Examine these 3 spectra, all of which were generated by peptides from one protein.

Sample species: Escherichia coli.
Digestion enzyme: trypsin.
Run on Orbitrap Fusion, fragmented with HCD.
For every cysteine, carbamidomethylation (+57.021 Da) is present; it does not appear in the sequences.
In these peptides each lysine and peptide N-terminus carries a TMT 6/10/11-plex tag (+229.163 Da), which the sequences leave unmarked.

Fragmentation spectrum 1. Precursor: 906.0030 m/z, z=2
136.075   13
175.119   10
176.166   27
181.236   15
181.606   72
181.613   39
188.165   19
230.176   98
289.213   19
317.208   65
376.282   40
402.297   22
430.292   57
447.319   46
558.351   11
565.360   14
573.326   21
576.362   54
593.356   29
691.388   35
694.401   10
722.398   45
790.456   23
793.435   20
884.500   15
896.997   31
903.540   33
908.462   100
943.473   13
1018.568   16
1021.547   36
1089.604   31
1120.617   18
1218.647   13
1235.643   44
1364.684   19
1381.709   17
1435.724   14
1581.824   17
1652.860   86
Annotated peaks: 376.282 -> y_1 +K | 447.319 -> y_2 +A | 576.362 -> y_3 +E | 691.388 -> y_4 +D | 790.456 -> y_5 +V | 903.540 -> y_6 +L | 1018.568 -> y_7 +D | 1089.604 -> y_8 +A | 1218.647 -> y_9 +E | 1381.709 -> y_10 +Y | 317.208 -> b_1 +S | 430.292 -> b_2 +L | 593.356 -> b_3 +Y | 722.398 -> b_4 +E | 793.435 -> b_5 +A | 908.462 -> b_6 +D | 1021.547 -> b_7 +L | 1120.617 -> b_8 +V | 1235.643 -> b_9 +D | 1364.684 -> b_10 +E | 1435.724 -> b_11 +A | 558.351 -> y_3-H2O | 289.213 -> a_1 | 402.297 -> a_2 | 565.360 -> a_3 | 694.401 -> a_4 | 896.997 -> p-H2O^2 | 136.075 -> imm(Y)
Peptide: SLYEADLVDEAK, 0.99

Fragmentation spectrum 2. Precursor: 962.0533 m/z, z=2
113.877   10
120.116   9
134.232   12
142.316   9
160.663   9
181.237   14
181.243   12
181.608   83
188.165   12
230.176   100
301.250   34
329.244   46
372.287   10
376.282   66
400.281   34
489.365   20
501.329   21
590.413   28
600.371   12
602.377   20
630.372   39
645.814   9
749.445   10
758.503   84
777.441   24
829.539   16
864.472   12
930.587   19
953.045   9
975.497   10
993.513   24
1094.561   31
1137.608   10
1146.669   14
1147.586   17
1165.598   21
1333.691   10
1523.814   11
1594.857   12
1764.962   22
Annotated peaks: 376.282 -> y_1 +K | 489.365 -> y_2 +L | 590.413 -> y_3 +T | 758.503 -> y_5 +PA | 829.539 -> y_6 +A | 930.587 -> y_7 +T | 1146.669 -> y_9 +SE | 1523.814 -> y_12 +TEF | 1594.857 -> y_13 +A | 329.244 -> b_1 +V | 400.281 -> b_2 +A | 501.329 -> b_3 +T | 630.372 -> b_4 +E | 777.441 -> b_5 +F | 864.472 -> b_6 +S | 993.513 -> b_7 +E | 1094.561 -> b_8 +T | 1165.598 -> b_9 +A | 1333.691 -> b_11 +PA | 975.497 -> b_7-H2O | 1147.586 -> b_9-H2O | 301.250 -> a_1 | 372.287 -> a_2 | 602.377 -> a_4 | 749.445 -> a_5 | 1137.608 -> a_9 | 953.045 -> p-H2O^2
Peptide: VATEFSETAPATLK, 0.99

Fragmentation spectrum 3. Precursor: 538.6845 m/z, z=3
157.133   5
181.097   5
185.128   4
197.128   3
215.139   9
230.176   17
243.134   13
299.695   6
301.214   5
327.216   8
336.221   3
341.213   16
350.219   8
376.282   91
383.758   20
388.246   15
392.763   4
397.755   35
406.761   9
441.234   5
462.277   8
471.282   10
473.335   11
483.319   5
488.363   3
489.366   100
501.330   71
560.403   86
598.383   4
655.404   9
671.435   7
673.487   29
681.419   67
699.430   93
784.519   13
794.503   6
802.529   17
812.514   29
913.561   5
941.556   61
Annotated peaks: 376.282 -> y_1 +K | 489.366 -> y_2 +L | 560.403 -> y_3 +A | 673.487 -> y_4 +L | 802.529 -> y_5 +E | 301.214 -> b_1 +A | 388.246 -> b_2 +S | 501.330 -> b_3 +L | 598.383 -> b_4 +P | 699.430 -> b_5 +T | 812.514 -> b_6 +I | 941.556 -> b_7 +E | 784.519 -> y_5-H2O | 392.763 -> y_5-H2O^2 | 483.319 -> b_3-H2O | 681.419 -> b_5-H2O | 794.503 -> b_6-H2O | 473.335 -> a_3 | 671.435 -> a_5 | 913.561 -> a_7
Peptide: ASLPTIELALK, 0.99

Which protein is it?
Phosphoglycerate kinase (pgk, Q8XD03).

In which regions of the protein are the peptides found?
ASLPTIELALK (39-49), SLYEADLVDEAK (232-243), VATEFSETAPATLK (259-272).

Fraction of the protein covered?
They cover 37 of 387 residues (10%).